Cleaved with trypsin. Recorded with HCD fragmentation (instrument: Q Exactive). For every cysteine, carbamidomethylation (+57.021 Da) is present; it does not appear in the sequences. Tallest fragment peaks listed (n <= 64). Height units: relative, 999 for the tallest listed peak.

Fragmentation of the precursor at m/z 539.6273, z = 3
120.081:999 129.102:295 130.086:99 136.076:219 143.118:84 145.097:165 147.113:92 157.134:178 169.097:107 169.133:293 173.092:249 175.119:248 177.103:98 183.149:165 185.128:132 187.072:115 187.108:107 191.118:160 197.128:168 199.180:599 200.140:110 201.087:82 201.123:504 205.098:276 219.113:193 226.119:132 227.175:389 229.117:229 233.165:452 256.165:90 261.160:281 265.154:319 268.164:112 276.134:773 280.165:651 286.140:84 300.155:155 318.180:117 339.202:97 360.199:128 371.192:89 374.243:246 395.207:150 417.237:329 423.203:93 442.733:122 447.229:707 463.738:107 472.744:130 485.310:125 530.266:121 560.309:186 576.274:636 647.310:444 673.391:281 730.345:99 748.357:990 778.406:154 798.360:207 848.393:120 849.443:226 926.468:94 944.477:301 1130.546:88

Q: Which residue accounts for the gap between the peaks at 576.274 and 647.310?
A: Gap 71.036: alanine (A), residue mass 71.037.

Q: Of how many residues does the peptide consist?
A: Its length is 15 residues.

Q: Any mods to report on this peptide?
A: None to report.

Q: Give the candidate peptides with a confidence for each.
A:
- IIFLGEPVTAESANR, confident, 99%

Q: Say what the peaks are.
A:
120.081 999 immonium F
129.102 295 ?
130.086 99 ?
136.076 219 ?
143.118 84 ?
145.097 165 TA-CO internal
147.113 92 ?
157.134 178 ?
169.097 107 ?
169.133 293 PV-CO internal
173.092 249 TA internal
175.119 248 y1
177.103 98 ?
183.149 165 ?
185.128 132 ?
187.072 115 GE internal
187.108 107 ?
191.118 160 ?
197.128 168 PV internal
199.180 599 a2
200.140 110 ?
201.087 82 AE internal
201.123 504 VT internal
205.098 276 ?
219.113 193 ?
226.119 132 ?
227.175 389 b2
229.117 229 ?
233.165 452 IF-CO internal
256.165 90 ?
261.160 281 IF internal
265.154 319 ?
268.164 112 ?
276.134 773 ?
280.165 651 ?
286.140 84 ?
300.155 155 LGE internal
318.180 117 FLG internal
339.202 97 ?
360.199 128 y3
371.192 89 ?
374.243 246 b3
395.207 150 ?
417.237 329 ?
423.203 93 ?
442.733 122 ?
447.229 707 y4
463.738 107 y9-H2O++
472.744 130 y9++
485.310 125 ?
530.266 121 ?
560.309 186 ?
576.274 636 y5
647.310 444 y6
673.391 281 b6
730.345 99 y7-H2O
748.357 990 y7
778.406 154 ?
798.360 207 ?
848.393 120 ?
849.443 226 ?
926.468 94 y9-H2O
944.477 301 y9
1130.546 88 y11

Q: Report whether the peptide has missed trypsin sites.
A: No site was missed.

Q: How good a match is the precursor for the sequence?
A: The calculated m/z comes out at 539.6263, for an error of +1.9 ppm.

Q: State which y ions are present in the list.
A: y1, y3, y4, y5, y6, y7, y9 and y11.